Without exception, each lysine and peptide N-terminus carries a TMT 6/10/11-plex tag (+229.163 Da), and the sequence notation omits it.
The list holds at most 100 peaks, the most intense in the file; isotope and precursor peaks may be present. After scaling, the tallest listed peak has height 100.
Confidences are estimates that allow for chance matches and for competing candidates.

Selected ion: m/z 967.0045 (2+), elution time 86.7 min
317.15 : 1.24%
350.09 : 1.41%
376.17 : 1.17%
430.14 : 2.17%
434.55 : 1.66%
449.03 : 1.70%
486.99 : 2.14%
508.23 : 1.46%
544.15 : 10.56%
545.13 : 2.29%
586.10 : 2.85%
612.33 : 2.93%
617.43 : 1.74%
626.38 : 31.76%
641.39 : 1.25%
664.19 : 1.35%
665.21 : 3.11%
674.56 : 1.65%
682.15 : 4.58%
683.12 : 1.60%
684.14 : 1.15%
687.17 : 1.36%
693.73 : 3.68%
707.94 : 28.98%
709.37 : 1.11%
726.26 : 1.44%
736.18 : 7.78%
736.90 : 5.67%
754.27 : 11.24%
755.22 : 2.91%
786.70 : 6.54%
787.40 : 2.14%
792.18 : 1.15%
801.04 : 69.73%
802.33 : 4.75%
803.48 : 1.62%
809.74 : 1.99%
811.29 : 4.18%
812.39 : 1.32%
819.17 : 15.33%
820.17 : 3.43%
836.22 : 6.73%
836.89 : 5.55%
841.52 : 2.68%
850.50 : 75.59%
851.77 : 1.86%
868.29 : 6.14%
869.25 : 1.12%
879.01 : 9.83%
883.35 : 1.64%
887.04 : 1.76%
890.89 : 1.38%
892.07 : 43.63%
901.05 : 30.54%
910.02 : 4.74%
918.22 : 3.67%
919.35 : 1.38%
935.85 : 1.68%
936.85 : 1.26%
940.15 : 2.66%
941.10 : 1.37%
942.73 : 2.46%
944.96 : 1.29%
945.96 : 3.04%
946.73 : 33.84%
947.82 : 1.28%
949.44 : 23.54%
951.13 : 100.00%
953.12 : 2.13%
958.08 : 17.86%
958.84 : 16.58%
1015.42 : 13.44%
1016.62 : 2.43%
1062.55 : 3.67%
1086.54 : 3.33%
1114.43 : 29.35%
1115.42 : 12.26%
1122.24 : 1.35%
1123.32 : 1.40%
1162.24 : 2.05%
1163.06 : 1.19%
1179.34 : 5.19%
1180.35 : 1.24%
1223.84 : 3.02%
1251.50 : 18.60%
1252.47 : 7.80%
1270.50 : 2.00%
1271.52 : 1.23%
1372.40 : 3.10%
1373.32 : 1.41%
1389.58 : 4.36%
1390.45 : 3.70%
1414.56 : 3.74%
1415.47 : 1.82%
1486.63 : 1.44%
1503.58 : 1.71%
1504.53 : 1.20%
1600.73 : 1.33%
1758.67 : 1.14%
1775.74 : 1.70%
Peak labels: b2 at 430.14; b3 at 544.15; b3 M+1 at 545.13; b10^2+ at 626.38; y6-17 at 665.21; y6 at 682.15; y6 M+1 at 683.12; b11^2+ at 707.94; b5 at 754.27; b5 M+1 at 755.22; b13^2+ at 801.04; b6 at 811.29; b6 M+1 at 812.39; y7 at 819.17; y7 M+1 at 820.17; b14^2+ at 850.50; b7 at 868.29; b7 M+1 at 869.25; b15^2+ at 901.05; y8 at 918.22; y8 M+1 at 919.35; p-18^2+ at 958.08; b8 at 1015.42; a9 at 1086.54; b9 at 1114.43; b9 M+1 at 1115.42; y11 at 1179.34; y11 M+1 at 1180.35; b10 at 1251.50; b10 M+1 at 1252.47; y13-17 at 1372.40; y13-17 M+1 at 1373.32; y13 at 1389.58; y13 M+1 at 1390.45; b11 at 1414.56; b11 M+1 at 1415.47
Peptide candidates:
1. SINPLGGFVHYGEVTN (high)
Chemical formula: C85[13C]4H134N21[15N]O26 | Matched intensity: 55% | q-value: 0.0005 | Taxon: Homo sapiens | Precursor neutral mass: 1931.994 Da | Specificity: one end was not made by the enzyme | Residues the ladder does not order: S1-I2, P4-L5, G12-E13

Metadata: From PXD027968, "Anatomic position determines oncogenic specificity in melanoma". The biological material was derived from Homo sapiens. Recorded for this sample: strain: WM3918; material: melanoma cells; genotype: CRKL overexpression; extract: anti-V5 immunoprecipitation; multiplexed groups: V5-tagged CRKL bait (6 replicates) and untagged CRKL control (5 replicates). Proteolysis was carried out with trypsin. Peptides were fragmented with CID and the spectra were recorded on Orbitrap Fusion Lumos. Fragment masses are of low resolution, good to about 0.5 m/z.